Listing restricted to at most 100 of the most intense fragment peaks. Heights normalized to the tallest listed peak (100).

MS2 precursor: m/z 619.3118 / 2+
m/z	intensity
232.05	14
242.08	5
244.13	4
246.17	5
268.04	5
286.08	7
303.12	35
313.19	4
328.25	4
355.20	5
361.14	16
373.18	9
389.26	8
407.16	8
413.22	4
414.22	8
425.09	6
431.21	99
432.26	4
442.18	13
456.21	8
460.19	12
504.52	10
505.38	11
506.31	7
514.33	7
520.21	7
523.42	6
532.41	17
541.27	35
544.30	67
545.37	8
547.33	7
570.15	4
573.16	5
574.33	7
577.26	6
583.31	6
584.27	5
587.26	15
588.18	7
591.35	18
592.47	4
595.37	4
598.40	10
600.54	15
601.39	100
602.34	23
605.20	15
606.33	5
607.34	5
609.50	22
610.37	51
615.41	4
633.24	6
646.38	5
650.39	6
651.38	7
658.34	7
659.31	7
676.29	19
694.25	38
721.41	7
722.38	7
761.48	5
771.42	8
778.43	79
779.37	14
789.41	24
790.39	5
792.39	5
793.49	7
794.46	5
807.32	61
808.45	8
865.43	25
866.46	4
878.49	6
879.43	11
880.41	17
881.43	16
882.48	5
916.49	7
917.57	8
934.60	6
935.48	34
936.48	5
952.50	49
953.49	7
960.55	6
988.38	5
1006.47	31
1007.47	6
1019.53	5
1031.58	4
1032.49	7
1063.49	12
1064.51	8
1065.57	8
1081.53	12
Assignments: 232.05 (y2), 268.04 (b3-H2O), 286.08 (b3), 303.12 (y3), 355.20 (b4-H2O), 373.18 (b4), 413.22 (y4-H2O), 414.22 (y4-NH3), 431.21 (y4), 442.18 (b5-H2O), 460.19 (b5), 541.27 (y10++), 544.30 (y5), 545.37 (y5 M+1), 598.40 (y6-NH3), 605.20 (b6-H2O), 606.33 (b6-H2O M+1), 610.37 (precursor-H2O++), 615.41 (y6), 676.29 (b7-H2O), 694.25 (b7), 778.43 (y7), 779.37 (y7 M+1), 789.41 (b8-H2O), 790.39 (b8-H2O M+1), 807.32 (b8), 808.45 (b8 M+1), 865.43 (y8), 866.46 (y8 M+1), 935.48 (b9), 936.48 (b9 M+1), 952.50 (y9), 953.49 (y9 M+1), 988.38 (b10-H2O), 1006.47 (b10), 1007.47 (b10 M+1), 1063.49 (b11), 1081.53 (y10)
Possible sequences:
1. GVESSYAIQAGR, secure
Mods: none
Elemental formula: C52H84N16O19
Bonds covered: 10 of 11
Protein match: Ribonuclease Y (rny, A0A1M5SRB0)

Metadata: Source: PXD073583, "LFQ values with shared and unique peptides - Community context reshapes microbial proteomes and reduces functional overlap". Sample conditions: medium: YCFA medium. The digesting enzyme was trypsin. Spectra were acquired by CID fragmentation. Fragment m/z values are accurate only to about 0.5.